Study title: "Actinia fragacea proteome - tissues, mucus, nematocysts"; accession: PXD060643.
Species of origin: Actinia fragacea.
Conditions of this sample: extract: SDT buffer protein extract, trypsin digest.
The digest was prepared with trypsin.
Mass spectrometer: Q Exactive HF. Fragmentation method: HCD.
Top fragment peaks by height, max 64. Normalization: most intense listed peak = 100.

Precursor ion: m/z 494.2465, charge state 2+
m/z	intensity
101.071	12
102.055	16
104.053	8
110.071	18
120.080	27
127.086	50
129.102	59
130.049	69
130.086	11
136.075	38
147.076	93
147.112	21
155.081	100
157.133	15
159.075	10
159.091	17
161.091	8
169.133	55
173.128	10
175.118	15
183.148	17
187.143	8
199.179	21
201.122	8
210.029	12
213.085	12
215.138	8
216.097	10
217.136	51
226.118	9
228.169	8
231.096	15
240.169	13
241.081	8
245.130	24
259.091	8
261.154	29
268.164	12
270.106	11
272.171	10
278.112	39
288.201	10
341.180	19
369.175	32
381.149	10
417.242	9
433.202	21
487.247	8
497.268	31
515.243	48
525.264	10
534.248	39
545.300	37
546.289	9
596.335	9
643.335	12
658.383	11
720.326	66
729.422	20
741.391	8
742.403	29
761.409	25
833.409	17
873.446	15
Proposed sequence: GPIWTGDNK (very high, 99%)
PTMs: none; Molecular formula: C44H66N12O14; Mass error: -3.7 ppm; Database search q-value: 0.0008; Protein: Neutral alpha-glucosidase AB (LOC116288965, A0A6P8HGI2); Location: 451-459; Precursor neutral mass: 986.478 Da; Peptide ends: one end was not made by the enzyme; Order taken from the database: G1-P2, G6-D7
Fragment matches:
147.112 → y1
261.154 → y2
433.202 → y4
534.248 → y5
720.326 → y6
833.409 → y7
155.081 → b2
268.164 → b3
129.102 → y1-H2O
130.086 → y1-NH3
127.086 → a2
240.169 → a3
159.091 → imm. W